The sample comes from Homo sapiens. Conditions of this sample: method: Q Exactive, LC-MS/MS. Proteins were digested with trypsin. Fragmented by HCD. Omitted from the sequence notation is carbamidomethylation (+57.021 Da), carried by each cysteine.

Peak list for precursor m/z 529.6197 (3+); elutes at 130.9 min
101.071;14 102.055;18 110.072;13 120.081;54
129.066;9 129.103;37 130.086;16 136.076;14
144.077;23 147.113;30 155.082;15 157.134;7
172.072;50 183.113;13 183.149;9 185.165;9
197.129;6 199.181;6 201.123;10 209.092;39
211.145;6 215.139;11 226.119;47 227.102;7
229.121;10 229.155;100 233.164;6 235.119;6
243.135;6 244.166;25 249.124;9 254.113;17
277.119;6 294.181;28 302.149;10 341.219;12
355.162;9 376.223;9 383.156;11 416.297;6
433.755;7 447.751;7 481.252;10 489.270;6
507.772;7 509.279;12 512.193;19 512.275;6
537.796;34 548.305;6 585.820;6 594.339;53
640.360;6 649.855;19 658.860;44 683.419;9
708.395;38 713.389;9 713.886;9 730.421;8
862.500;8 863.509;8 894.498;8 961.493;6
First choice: (+43.01)-QVEILNRYPHFK
Confidence: very high
Monoisotopic mass: 1585.8365 Da
Bonds covered: 7 of 11
Observed mass: 1585.837 Da
Annotation:
y1: 147.113
y2: 294.181
y7: 961.493
y7^2: 481.252
y8^2: 537.796
y9^2: 594.339
y10^2: 658.860
y11^2: 708.395
b1: 172.072
y1-H2O: 129.103
y1-NH3: 130.086
y9-NH3^2: 585.820
y10-H2O^2: 649.855
b2-NH3: 254.113
b3-NH3: 383.156
a1: 144.077
EI-CO internal: 215.139
PH internal: 235.119
EI internal: 243.135
ILN internal: 341.219
immonium Q: 101.071
immonium E: 102.055
immonium H: 110.072
immonium F: 120.081
immonium Y: 136.076